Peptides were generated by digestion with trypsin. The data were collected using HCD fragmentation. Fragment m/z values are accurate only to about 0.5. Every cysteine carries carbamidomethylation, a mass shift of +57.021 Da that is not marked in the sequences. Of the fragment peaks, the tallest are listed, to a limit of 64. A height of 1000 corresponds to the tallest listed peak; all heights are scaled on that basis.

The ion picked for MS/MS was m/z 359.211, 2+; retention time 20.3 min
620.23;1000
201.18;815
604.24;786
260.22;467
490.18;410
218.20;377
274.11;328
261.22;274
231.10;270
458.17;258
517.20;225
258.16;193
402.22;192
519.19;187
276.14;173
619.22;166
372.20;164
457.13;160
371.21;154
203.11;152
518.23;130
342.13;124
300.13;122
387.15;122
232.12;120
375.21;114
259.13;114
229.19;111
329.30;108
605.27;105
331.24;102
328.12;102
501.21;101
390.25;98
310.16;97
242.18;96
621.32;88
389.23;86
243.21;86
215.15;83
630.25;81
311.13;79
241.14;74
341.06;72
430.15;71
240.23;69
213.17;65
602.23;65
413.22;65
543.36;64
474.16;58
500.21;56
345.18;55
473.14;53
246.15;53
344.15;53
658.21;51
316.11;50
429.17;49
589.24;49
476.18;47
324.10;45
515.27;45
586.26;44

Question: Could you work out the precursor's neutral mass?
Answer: Computed: 716.407 Da. Method: (m/z − 1.00728) × 2.

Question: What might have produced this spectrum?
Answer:
1) LSDAIAK (90%)

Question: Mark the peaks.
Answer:
* 218.20 = y(2)
* 331.24 = y(3)
* 402.22 = y(4)
* 517.20 = y(5)
* 604.24 = y(6)
* 201.18 = b(2)
* 316.11 = b(3)
* 387.15 = b(4)
* 586.26 = y(6)-H2O
* 605.27 = y(6) 13C

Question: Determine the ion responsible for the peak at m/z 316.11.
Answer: Peak m/z 316.11 -> b(3): the first 3 residues (LSD), charge 1+.

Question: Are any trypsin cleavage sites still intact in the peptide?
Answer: None present.